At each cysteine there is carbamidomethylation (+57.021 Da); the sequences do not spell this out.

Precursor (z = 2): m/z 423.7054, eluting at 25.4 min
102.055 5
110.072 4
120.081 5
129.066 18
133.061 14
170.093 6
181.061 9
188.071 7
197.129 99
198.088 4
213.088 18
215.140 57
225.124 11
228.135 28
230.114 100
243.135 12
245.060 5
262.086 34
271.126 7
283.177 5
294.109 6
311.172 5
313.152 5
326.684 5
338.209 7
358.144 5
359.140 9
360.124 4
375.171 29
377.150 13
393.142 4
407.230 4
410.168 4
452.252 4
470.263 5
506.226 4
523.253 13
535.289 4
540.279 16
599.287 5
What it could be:
1) EILNM[Oxidation]PN, probability 0.99
Mass error: +1.1 ppm
Bond coverage: 4 of 6
Organism: Staphylococcus aureus
Stretches of unproven order: E1-I2, L3-N4
Explained peaks: 133.061 is y1 | 230.114 is y2 | 377.150 is y3 | 243.135 is b2 | 470.263 is b4 | 213.088 is y2-17 | 313.152 is y3-64 | 359.140 is y3-18 | 360.124 is y3-17 | 540.279 is y5-64 | 225.124 is b2-18 | 338.209 is b3-18 | 452.252 is b4-18 | 599.287 is b5-18 | 102.055 is a1 | 215.140 is a2 | 228.135 is int LN | 262.086 is int NM[Oxidation] | 375.171 is int LNM[Oxidation]

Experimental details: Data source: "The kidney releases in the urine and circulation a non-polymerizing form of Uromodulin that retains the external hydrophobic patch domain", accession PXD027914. The material is from Homo sapiens. The sample: method: Orbitrap Fusion Lumos, chymotrypsin digest, EThcD. The digest was prepared with chymotrypsin. Ions fragmented via HCD.